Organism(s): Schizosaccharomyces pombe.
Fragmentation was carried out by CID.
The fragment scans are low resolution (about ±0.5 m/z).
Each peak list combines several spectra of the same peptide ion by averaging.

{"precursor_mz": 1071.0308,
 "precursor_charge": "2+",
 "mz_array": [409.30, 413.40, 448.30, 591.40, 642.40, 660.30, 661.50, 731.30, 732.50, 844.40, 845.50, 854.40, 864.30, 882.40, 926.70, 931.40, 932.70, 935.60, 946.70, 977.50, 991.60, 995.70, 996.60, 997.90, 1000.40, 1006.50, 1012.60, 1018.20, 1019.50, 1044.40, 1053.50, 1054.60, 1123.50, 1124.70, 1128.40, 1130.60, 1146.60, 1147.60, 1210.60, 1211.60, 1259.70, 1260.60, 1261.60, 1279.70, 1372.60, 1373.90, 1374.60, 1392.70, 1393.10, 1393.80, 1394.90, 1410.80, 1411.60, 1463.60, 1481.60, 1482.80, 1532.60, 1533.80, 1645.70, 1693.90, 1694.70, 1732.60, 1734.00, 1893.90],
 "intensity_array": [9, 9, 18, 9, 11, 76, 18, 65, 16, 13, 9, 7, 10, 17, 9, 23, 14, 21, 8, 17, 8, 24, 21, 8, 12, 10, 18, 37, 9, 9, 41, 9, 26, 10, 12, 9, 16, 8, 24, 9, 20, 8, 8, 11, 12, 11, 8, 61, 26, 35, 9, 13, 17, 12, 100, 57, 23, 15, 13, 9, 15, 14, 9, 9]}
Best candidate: AAEHSIC[+57.0215]LLQSSIAPDEATK [0.99]
Mods: carbamidomethylation on C7
Elemental formula: C90H149N25O33S
From protein: Probable sulfite reductase [NADPH] flavoprotein component (SPCC584.01c, Q09878)
Assigned peaks: 448.30 -> y_4, 660.30 -> y_6, 731.30 -> y_7, 844.40 -> y_8, 931.40 -> y_9, 1018.20 -> y_10, 1146.60 -> y_11, 1259.70 -> y_12, 1372.60 -> y_13, 1532.60 -> y_14, 1645.70 -> y_15, 935.60 -> y_17^2+, 409.30 -> b_4, 882.40 -> b_8, 995.70 -> b_9, 1123.50 -> b_10, 1210.60 -> b_11, 1410.80 -> b_13, 1481.60 -> b_14, 1693.90 -> b_16, 1893.90 -> b_18, 591.40 -> b_6-H2O, 864.30 -> b_8-H2O, 977.50 -> b_9-H2O, 1279.70 -> b_12-H2O, 1392.70 -> b_13-H2O, 1463.60 -> b_14-H2O, 854.40 -> a_8, 1000.40 -> y_10-H2O or y_18^2+, 1124.70 -> b_10 isotope, 1147.60 -> y_11 isotope, 1211.60 -> b_11 isotope, 1260.60 -> y_12 isotope